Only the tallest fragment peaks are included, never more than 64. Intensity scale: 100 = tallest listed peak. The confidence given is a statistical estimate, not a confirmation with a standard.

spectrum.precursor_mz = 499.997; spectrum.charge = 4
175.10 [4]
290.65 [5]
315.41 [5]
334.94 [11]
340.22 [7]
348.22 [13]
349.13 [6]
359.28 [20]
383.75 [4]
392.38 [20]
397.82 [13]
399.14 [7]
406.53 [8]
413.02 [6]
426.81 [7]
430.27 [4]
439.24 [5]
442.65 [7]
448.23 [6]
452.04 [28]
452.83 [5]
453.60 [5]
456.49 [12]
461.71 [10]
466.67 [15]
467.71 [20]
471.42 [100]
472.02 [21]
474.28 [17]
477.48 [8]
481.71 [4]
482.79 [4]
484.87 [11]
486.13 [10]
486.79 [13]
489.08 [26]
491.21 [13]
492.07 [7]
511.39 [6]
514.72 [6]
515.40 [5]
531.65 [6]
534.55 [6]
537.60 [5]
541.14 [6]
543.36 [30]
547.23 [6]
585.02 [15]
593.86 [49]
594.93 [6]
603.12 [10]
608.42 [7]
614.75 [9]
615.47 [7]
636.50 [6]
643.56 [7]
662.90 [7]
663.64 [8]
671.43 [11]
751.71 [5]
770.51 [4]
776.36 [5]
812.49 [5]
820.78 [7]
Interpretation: [Carbamidomethyl]-DGTRKPVTDAENC[Carbamidomethyl]HLAR
Confidence: 0.35
Competing matches: DGTRK[Carbamidomethyl]PVTDAENC[Carbamidomethyl]HLAR, 0.25; D[Carbamidomethyl]GTRKPVTDAENC[Carbamidomethyl]HLAR, 0.05
The site of the modification is ambiguous.
Marked peaks (best match):
175.10: y(1)
359.28: y(3)
461.71: y(12)+++
486.13: y(8)++
543.36: y(9)++
593.86: y(10)++
614.75: b(11)++
615.47: b(5)
671.43: b(12)++
770.51: y(6)

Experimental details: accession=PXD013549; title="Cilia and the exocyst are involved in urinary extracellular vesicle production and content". The sample was sourced from Canis lupus familiaris. EVs from conditioned medium isolated by differential ultracentrifugation (143,000 x g); reduced, alkylated, trypsin-digested with deoxycholate, Strata-X cleanup; nano-LC C18 5–50% acetonitrile gradient on Orbitrap Elite. Recorded for this sample: strain: MDCK; material: extracellular vesicles from conditioned medium; medium: MEM with 5% exosome-depleted FBS; extract: ultracentrifugation pellet, tryptic digest. Digested with trypsin. What were the spectra measured on? LTQ Orbitrap Elite. Fragment masses are of low resolution, good to about 0.5 m/z.